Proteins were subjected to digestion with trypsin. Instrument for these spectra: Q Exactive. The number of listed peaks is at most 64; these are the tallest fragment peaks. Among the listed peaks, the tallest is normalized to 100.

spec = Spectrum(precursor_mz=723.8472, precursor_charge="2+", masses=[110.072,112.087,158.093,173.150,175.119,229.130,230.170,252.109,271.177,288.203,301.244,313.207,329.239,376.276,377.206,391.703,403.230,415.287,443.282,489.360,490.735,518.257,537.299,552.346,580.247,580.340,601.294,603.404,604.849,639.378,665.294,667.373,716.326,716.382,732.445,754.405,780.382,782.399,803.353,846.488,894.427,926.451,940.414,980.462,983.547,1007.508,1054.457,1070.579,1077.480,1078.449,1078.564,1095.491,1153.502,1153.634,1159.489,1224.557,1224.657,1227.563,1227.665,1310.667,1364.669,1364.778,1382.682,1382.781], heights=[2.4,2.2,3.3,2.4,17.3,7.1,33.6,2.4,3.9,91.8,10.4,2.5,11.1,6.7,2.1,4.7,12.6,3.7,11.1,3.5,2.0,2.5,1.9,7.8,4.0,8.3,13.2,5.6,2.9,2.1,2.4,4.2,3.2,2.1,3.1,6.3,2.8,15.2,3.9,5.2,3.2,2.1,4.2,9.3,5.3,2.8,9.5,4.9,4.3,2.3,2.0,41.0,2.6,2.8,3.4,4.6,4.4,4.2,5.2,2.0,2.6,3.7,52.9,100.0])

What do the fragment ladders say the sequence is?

Precursor at m/z 723.8472 and 2+, hence neutral mass 1445.680 Da.

We read the y series from the C-terminus, starting from water plus a proton (19.018):
y1 175.119: +156.101 = R
y2 288.203: +113.084 = L/I
y3 403.230: +115.027 = D
y4 518.257: +115.027 = D
y5 665.294: +147.037 = M(+15.99)
The whole peptide (MH+) lies 781.39 above the last y ion, matching a gap (residues unknown)

b ladder, starting at 1.007 for a proton, read from the N-terminus:
b1 329.239: +328.232 = V with the terminal +229.16
b2 443.282: +114.043 = N
b3 580.340: +137.058 = H
b4 667.373: +87.033 = S
b5 782.399: +115.026 = D
b(n) 1159.489: +377.090 = a gap (residues unknown)
Beyond the last b ion, up to the whole peptide (MH+, less water): 269.19 = perhaps L/I + R (order unknown)

This spectrum was matched to (+229.16)-VNHSDM(+15.99)DDLR, which has a computed mass of 1445.677 Da. Note that the steps do not separate L from I.

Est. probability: 99%
Peaks accounted for: 110.072 imm H, 112.087 imm R-NH3, 158.093 y1-NH3, 175.119 y1, 230.170 whole tag, 271.177 y2-NH3, 288.203 y2, 301.244 a1, 329.239 b1, 391.703 b5++, 403.230 y3, 415.287 a2, 443.282 b2, 518.257 y4, 552.346 a3, 580.247 b8++, 580.340 b3, 601.294 y5-CH4SO, 639.378 a4, 665.294 y5, 667.373 b4, 716.326 y6-CH4SO, 754.405 a5, 782.399 b5, 803.353 y7-CH4SO, 940.414 y8-CH4SO, 980.462 b7-CH4SO, 1054.457 y9-CH4SO, 1095.491 b8-CH4SO, 1159.489 b8